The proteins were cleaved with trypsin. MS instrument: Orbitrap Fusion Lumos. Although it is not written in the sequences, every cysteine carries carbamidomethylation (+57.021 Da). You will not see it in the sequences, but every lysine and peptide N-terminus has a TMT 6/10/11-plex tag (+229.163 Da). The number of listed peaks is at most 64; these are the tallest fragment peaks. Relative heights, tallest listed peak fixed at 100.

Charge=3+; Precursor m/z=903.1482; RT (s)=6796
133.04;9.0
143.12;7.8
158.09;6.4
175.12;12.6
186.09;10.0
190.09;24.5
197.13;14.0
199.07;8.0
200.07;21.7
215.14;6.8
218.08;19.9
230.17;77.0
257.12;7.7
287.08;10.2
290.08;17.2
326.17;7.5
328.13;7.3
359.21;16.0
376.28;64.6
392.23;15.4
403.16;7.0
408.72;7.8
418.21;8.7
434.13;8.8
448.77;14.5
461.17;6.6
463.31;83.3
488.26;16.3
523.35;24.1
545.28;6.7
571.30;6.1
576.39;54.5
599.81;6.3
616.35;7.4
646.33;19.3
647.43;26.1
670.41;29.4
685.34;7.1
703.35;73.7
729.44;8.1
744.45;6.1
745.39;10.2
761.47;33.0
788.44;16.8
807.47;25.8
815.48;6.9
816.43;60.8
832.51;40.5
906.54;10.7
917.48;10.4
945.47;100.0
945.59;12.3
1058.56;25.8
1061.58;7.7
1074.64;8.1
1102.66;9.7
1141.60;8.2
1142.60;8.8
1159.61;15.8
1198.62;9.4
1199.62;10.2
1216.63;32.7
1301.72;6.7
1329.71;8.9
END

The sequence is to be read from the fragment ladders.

Neutral mass 2706.423 Da (precursor m/z 903.1482, 3+).

From a start of water plus a proton (19.018), the y ions read from the C-terminal end:
y1 376.28: +357.26 = K(+229.16)
y2 463.31: +87.03 = S
y3 576.39: +113.08 = L/I
y4 647.43: +71.04 = A
y5 761.47: +114.04 = N
y6 832.51: +71.04 = A
y7 945.59: +113.08 = L/I
y8 1074.64: +129.05 = E
From the last y ion to the whole peptide (MH+): 1632.79 = a gap, left open

Take a proton (1.007) as the start and read the b series from the N-terminus:
b1 359.21: +358.20 = E with the terminal +229.16
b2 488.26: +129.05 = E
b3 545.28: +57.02 = G
b4 646.33: +101.05 = T
b5 703.35: +57.02 = G
b6 816.43: +113.08 = L/I
b7 945.47: +129.04 = E
b8 1058.56: +113.09 = L/I
b9 1159.61: +101.05 = T
b10 1216.63: +57.02 = G
b11 1329.71: +113.08 = L/I

Across the two ladders, b 1329.71 to the complement of y 1074.64: 304.09 = a gap, left open

Reading, N- to C-terminus: EEGTGLELTGL<304.09>ELANALSK (unresolved stretches are given as masses). Read L as L or I.

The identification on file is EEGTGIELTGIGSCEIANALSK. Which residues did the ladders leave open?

Gap 304.09 -> GSC(+57.02) (304.084)
Its calculated mass is 2706.415 Da, and the precursor gives 2706.423.

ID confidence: confident, 99%
Marked peaks:
imm(C(cam))	133.04
int AN-CO	158.09
int AN	186.09
int LT-H2O	197.13
int LT	215.14
cleaved tag	230.17
int ANA	257.12
int CE	290.08
b1	359.21
y1	376.28
int CEI	403.16
int GSCE	434.13
y2	463.31
b2	488.26
b3	545.28
y3	576.39
b4	646.33
y4	647.43
b5-H2O	685.34
b5	703.35
y5-NH3	744.45
y5	761.47
a6	788.44
y6-NH3	815.48
b6	816.43
y6	832.51
a7	917.48
b7	945.47
y7	945.59
b8	1058.56
y8	1074.64
b9-H2O	1141.60
b9-H2O M+1	1142.60
b9	1159.61
b10-H2O	1198.62
b10-H2O M+1	1199.62
b10	1216.63
a11	1301.72
b11	1329.71